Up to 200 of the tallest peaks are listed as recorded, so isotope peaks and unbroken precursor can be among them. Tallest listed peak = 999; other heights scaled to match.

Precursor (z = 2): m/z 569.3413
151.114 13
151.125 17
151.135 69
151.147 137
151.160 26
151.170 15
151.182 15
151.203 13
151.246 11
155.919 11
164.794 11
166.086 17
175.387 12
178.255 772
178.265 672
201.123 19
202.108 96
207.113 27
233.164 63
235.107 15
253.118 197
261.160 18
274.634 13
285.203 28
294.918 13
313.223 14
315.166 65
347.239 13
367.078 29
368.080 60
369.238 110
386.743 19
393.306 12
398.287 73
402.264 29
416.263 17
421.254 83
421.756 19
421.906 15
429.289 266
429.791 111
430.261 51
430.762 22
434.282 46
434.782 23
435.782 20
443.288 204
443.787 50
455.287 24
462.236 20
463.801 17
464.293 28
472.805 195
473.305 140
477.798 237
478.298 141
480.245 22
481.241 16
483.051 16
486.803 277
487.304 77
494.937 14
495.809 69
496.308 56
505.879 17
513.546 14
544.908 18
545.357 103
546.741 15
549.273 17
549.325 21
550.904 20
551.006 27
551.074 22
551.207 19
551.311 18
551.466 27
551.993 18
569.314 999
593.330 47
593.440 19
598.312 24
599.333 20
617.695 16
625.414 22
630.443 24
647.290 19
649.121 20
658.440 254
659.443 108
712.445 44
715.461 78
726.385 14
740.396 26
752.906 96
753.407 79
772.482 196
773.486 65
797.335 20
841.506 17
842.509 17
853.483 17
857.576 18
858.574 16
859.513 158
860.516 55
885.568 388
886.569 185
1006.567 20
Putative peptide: RKLFIGGLSF
Match confidence: firm
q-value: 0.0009
What each peak is: b8 (885.568), b9^2 (486.803), b5 (658.440), b9-18^2 (477.798), b8^2 (443.288), y2 (253.118), b7 (772.482), b8 iso1 (886.569), b9-18^2 iso1 (478.298), b5 iso1 (659.443), b4 (545.357), b6 (715.461), b9^2 iso1 (487.304), b3 (398.287), GGLS internal (315.166), b7 iso1 (773.486), b8^2 iso1 (443.787), y6 (593.330), b8-18^2 (434.282), b2 (285.203), y7 (740.396), a5 (630.443), b8-18^2 iso1 (434.782), y5 (480.245), y5-18 (462.236), b7^2 (386.743), a8 (857.576), y1 (166.086), y8 (853.483), a8 iso1 (858.574), y2-18 (235.107)

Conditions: Taxonomy: Homo sapiens. The sample: material: brain tumor tissue; clinical group: medulloblastoma; extract: HLA class I immunoprecipitation (W6/32). Data were acquired on peptides that had not been treated with a protease. Fragmentation was carried out by CID, with Orbitrap Fusion Lumos as the instrument.